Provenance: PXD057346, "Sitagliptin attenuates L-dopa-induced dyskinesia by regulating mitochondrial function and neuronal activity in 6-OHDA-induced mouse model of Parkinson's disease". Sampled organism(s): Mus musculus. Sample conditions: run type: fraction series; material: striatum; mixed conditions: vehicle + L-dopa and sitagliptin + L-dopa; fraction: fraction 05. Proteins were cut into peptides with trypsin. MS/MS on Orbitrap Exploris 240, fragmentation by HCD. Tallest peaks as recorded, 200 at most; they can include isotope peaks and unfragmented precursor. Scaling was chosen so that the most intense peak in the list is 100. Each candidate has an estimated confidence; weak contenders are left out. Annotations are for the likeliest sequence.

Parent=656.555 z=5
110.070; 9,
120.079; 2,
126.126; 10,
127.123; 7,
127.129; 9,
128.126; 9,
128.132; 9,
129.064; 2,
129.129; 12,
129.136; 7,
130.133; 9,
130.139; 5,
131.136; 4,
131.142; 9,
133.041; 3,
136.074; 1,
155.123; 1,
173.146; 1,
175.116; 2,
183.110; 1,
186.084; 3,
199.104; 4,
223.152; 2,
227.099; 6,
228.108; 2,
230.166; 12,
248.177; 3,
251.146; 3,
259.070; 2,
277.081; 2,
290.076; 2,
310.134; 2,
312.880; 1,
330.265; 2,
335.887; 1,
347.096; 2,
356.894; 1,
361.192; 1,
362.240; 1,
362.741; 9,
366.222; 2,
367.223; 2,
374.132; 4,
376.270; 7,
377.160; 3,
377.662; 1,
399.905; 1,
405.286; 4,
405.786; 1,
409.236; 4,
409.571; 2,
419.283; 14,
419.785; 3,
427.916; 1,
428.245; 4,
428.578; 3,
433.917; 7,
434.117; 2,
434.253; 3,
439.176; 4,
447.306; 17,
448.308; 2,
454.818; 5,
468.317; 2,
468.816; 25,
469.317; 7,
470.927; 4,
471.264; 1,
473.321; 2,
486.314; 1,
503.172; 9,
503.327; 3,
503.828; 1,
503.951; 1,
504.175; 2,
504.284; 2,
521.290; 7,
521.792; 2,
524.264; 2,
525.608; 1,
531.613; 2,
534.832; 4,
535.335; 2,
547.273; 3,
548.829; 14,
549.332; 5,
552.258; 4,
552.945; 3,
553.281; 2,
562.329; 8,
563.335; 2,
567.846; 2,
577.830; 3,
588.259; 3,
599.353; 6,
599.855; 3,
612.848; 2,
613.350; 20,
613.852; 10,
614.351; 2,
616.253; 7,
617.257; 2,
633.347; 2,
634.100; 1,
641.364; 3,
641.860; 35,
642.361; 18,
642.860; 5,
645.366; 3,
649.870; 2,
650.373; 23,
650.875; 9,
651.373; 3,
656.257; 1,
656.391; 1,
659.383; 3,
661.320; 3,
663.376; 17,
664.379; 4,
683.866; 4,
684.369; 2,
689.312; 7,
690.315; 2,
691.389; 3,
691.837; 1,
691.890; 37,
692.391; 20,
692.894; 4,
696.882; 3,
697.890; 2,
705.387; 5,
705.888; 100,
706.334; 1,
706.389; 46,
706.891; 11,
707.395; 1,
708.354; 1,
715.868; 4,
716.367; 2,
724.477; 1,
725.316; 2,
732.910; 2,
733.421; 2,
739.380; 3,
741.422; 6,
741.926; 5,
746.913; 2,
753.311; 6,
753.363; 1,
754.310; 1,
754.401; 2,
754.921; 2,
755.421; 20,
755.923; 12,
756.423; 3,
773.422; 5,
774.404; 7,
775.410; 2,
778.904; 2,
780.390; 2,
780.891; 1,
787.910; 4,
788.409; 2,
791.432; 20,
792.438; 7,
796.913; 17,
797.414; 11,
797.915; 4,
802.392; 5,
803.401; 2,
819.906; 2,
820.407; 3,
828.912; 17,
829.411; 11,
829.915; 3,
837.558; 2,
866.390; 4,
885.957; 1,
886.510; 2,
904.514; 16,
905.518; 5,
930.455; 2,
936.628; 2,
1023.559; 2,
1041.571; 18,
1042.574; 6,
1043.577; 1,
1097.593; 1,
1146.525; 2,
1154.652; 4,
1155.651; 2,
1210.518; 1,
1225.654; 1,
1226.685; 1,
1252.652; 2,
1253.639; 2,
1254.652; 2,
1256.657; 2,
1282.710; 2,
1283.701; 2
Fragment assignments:
376.270: y1 +K(+229.16)
447.306: y2 +A
562.329: y3 +D
663.376: y4 +T
791.432: y5 +Q
904.514: y6 +L
1041.571: y7 +H
521.290: y7++
1154.652: y8 +I
577.830: y8++
715.868: y10++ +M(+15.99)E
780.390: y11++ +E
828.912: y12++ +P
552.945: y12+++
724.477: b2 +(+229.16)-HK(+229.16)
362.741: b2++
837.558: b3 +L
419.283: b3++
936.628: b4 +V
468.816: b4++
312.880: b4+++
548.829: b5++ +C(+57.02)
366.222: b5+++
613.350: b6++ +E
409.236: b6+++
1282.710: b7 +G
641.860: b7++
428.245: b7+++
705.888: b8++ +Q
470.927: b8+++
755.421: b9++ +V
503.951: b9+++
645.366: y4-H2O
773.422: y5-H2O
774.404: y5-NH3
886.510: y6-H2O
1023.559: y7-H2O
683.866: y10-CH4SO++
796.913: y12-CH4SO++
819.906: y12-H2O++
820.407: y12-NH3++
633.347: b7-NH3++
696.882: b8-H2O++
746.913: b9-NH3++
186.084: int(GQ)
199.104: int(PE-CO)
223.152: int(IH-CO)
227.099: int(PE)
251.146: int(IH)
259.070: int(EM(+15.99)-H2O)
277.081: int(EM(+15.99))
290.076: int(C(+57.02)E)
347.096: int(C(+57.02)EG)
374.132: int(PEM(+15.99))
503.172: int(PEM(+15.99)E)
616.253: int(PEM(+15.99)EI)
753.311: int(PEM(+15.99)EIH)
110.070: immonium H
133.041: immonium C(cam)
230.166: cleaved tag
126.126: tag reporter
127.123: tag reporter
127.129: tag reporter
128.126: tag reporter
128.132: tag reporter
129.129: tag reporter
129.136: tag reporter
130.133: tag reporter
130.139: tag reporter
131.136: tag reporter
131.142: tag reporter
409.571: b6+++ 13C
419.785: b3++ 13C
428.578: b7+++ 13C
448.308: y2 13C
469.317: b4++ 13C
471.264: b8+++ 13C
504.284: b9+++ 13C
521.792: y7++ 13C
549.332: b5++ 13C
553.281: y12+++ 13C
563.335: y3 13C
613.852: b6++ 13C
614.351: b6++ 13C2
617.257: int(PEM(+15.99)EI) 13C
642.361: b7++ 13C
642.860: b7++ 13C2
664.379: y4 13C
684.369: y10-CH4SO++ 13C
706.389: b8++ 13C
706.891: b8++ 13C2
707.395: b8++ 13C3
716.367: y10++ 13C
754.310: int(PEM(+15.99)EIH) 13C
755.923: b9++ 13C
756.423: b9++ 13C2
775.410: y5-NH3 13C
780.891: y11++ 13C
792.438: y5 13C
797.414: y12-CH4SO++ 13C
797.915: y12-CH4SO++ 13C2
829.411: y12++ 13C
829.915: y12++ 13C2
905.518: y6 13C
1042.574: y7 13C
1043.577: y7 13C2
1155.651: y8 13C
Leading candidate: (+229.16)-HK(+229.16)LVC(+57.02)EGQVLPEM(+15.99)EIHLQTDAK(+229.16)
Assignment confidence: confident
Modifications: a TMT 6/10/11-plex tag on the N-terminus, a TMT 6/10/11-plex tag on K2, carbamidomethylation on C5, oxidation on M13 and a TMT 6/10/11-plex tag on K22 | Elemental formula: C135[13C]12H243N34[15N]3O42S2 | Bonds covered: 19 of 21 | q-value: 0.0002 | Protein: Heat shock protein 75 kDa, mitochondrial (Trap1, Q9CQN1) | Species: Mus musculus